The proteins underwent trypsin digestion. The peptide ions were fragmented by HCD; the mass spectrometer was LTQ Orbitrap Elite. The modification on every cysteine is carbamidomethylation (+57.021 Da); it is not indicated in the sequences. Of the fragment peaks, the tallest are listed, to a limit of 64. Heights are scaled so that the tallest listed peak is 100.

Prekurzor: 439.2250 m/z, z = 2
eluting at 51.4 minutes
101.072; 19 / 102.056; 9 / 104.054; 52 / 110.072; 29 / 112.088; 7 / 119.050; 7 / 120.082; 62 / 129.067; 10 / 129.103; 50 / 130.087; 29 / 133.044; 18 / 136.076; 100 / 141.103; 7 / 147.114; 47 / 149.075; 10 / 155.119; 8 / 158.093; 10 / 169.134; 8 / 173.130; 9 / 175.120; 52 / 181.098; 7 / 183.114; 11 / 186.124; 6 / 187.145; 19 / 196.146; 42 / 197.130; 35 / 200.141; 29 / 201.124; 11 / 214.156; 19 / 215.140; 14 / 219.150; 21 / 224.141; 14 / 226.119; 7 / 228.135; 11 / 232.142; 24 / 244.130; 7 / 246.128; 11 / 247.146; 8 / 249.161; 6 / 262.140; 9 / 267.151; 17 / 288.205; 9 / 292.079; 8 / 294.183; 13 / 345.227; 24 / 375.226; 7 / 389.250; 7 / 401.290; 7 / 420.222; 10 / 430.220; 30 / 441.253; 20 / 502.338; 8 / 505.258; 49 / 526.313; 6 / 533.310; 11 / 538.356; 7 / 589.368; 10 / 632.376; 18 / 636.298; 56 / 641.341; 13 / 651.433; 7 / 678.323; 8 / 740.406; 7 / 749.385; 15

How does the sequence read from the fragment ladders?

The neutral mass calculated from the precursor m/z 439.2250 and charge 2+ is 876.435 Da.

The y-ion series, read from the C-terminus, with a start of 19.018 (water plus a proton):
y1 175.120: +156.102 = R
y2 232.142: +57.022 = G
y3 345.227: +113.085 = L/I
y4 505.258: +160.031 = C(+57.02)
y5 636.298: +131.040 = M
y6 749.385: +113.087 = L/I
From the last y ion to the intact peptide (MH+): 128.06 = Q

The matched peptide reads QLMCLGR and has a calculated mass of 876.431 Da. Note that the steps do not separate L from I.

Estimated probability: 0.99
Annotated peaks:
| m/z | ion |
|---|---|
| 636.298 | y5 |
| 104.054 | immonium M |
| 175.120 | y1 |
| 505.258 | y4 |
| 430.220 | p-H2O++ |
| 232.142 | y2 |
| 345.227 | y3 |
| 101.072 | a1 |
| 214.156 | a2 |
| 133.044 | immonium C(cam) |
| 749.385 | y6 |
| 224.141 | b2-H2O |
| 158.093 | y1-NH3 |
| 112.088 | immonium R-NH3 |